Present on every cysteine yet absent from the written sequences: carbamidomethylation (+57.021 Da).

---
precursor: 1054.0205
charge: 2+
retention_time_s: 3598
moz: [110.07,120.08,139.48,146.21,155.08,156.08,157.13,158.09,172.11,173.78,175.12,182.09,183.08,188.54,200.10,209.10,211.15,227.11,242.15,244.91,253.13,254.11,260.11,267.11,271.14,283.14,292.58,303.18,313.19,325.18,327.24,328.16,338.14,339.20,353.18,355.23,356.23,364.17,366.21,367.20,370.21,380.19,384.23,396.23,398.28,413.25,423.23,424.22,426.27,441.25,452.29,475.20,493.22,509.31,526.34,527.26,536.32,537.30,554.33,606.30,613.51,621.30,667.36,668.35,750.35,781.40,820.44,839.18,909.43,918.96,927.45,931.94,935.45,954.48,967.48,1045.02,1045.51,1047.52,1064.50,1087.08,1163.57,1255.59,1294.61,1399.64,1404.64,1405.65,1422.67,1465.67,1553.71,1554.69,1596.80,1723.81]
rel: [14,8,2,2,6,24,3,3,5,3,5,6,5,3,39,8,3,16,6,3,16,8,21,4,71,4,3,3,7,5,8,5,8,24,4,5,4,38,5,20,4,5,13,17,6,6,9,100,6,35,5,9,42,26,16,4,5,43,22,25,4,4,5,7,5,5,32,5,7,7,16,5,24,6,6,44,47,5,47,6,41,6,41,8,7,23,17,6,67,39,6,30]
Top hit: QAALGIMQMVEDTLIEHAH [99%]
Modifications: none
Chemical formula: C90H147N25O29S2
Bonds covered: 16 of 18
Protein: Insulin-degrading enzyme (IDE, P14735)
Location: 736-754
Taxon: Homo sapiens
Order taken from the database: Q1-A2, T13-L14
Annotated peaks:
- 156.08: y1
- 227.11: y2
- 364.17: y3
- 493.22: y4
- 606.30: y5
- 820.44: y7
- 935.45: y8
- 1064.50: y9
- 1163.57: y10
- 1294.61: y11
- 1422.67: y12
- 1553.71: y13
- 1723.81: y15
- 918.96: y16++
- 954.48: y17++
- 200.10: b2
- 271.14: b3
- 384.23: b4
- 441.25: b5
- 554.33: b6
- 209.10: y2-H2O
- 475.20: y4-H2O
- 1404.64: y12-H2O
- 1405.65: y12-NH3
- 182.09: b2-H2O
- 183.08: b2-NH3
- 253.13: b3-H2O
- 254.11: b3-NH3
- 366.21: b4-H2O
- 367.20: b4-NH3
- 423.23: b5-H2O
- 424.22: b5-NH3
- 536.32: b6-H2O
- 537.30: b6-NH3
- 667.36: b7-H2O
- 668.35: b7-NH3
- 927.45: b9-NH3
- 1596.80: b15-H2O
- 967.48: b18-H2O++
- 172.11: a2
- 413.25: a5
- 526.34: a6
- 1045.02: parent-H2O++
- 1045.51: parent-NH3++
- 242.15: ALG internal
- 260.11: MQ internal
- 267.11: EH internal
- 313.19: AALG internal
- 338.14: EHA internal
- 355.23: ALGI internal
- 380.19: IEH internal
- 110.07: H immonium

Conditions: Organism(s): Homo sapiens. The fragments were produced by HCD.